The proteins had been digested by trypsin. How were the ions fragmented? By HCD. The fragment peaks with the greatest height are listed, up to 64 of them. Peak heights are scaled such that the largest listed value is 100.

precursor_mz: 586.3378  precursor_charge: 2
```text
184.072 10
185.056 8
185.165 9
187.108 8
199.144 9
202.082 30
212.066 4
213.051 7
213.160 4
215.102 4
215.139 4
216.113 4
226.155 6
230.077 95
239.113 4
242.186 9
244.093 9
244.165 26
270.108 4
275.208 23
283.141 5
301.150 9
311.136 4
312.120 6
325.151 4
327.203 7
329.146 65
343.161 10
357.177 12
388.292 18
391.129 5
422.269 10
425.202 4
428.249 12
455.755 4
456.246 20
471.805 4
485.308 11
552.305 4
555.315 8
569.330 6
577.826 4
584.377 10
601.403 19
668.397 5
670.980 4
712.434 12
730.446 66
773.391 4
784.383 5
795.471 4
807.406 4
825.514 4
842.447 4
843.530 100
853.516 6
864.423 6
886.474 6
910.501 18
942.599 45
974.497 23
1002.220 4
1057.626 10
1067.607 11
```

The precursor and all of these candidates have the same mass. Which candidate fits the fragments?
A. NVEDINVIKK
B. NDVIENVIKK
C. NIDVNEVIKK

B.

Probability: 99%
Fragment matches:
m/z 185.17: internal VI-CO
m/z 187.11: internal DV-CO
m/z 202.08: a2
m/z 212.07: b2-H2O
m/z 213.05: b2-NH3
m/z 213.16: internal VI
m/z 215.10: internal DV
m/z 230.08: b2
m/z 242.19: internal IK
m/z 244.09: internal EN
m/z 275.21: y2
m/z 301.15: a3
m/z 311.14: b3-H2O
m/z 312.12: b3-NH3
m/z 325.15: internal ENV-H2O
m/z 327.20: internal NVI
m/z 329.15: b3
m/z 343.16: internal ENV
m/z 357.18: internal IEN
m/z 388.29: y3
m/z 422.27: y7^2+
m/z 425.20: b4-NH3
m/z 456.25: internal VIEN
m/z 471.81: y8^2+
m/z 577.83: prec-NH3^2+
m/z 584.38: y5-NH3
m/z 601.40: y5
m/z 712.43: y6-H2O
m/z 730.45: y6
m/z 784.38: b7
m/z 825.51: y7-H2O
m/z 843.53: y7
m/z 942.60: y8
m/z 1057.63: y9